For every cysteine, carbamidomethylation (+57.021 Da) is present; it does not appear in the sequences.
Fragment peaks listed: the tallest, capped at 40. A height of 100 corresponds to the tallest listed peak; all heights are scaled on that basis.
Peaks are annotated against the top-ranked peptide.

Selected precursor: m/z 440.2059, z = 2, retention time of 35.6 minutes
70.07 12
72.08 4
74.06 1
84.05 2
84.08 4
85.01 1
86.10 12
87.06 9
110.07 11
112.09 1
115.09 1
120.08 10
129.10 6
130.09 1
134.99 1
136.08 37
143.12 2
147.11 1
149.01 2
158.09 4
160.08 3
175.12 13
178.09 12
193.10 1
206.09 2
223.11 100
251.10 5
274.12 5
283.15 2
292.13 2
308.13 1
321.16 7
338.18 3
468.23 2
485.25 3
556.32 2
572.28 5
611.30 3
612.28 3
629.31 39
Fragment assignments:
- a2, 223.11
- y5, 629.31
- Y immonium, 136.08
- y1, 175.12
- F immonium, 120.08
- y2-NH3, 321.16
- internal-GSF-H2O, 274.12
- b2, 251.10
- y4, 572.28
- y1-NH3, 158.09
- y5-H2O, 611.30
- y3, 485.25
- y2, 338.18
- y5-NH3, 612.28
- internal-GSF, 292.13
- y3-NH3, 468.23
- R-NH3 immonium, 112.09
- b3, 308.13
Candidates, best first: {"SYGSFYR": "confident, 99%"}
Elemental formula: C41H54N10O12
Calculated mass: 878.3923 Da
Matched intensity: 72%
Bond coverage: 5 of 6
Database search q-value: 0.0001
Measured neutral mass: 878.397 Da
Order taken from the database: S1-Y2

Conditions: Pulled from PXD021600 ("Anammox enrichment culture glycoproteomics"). The study covers Candidatus Kuenenia stuttgartensis and Candidatus Brocadia sapporoensis. Conditions of this sample: material: enrichment culture biomass. The digest was prepared with trypsin. Acquisition details: instrument Q Exactive, fragmentation HCD.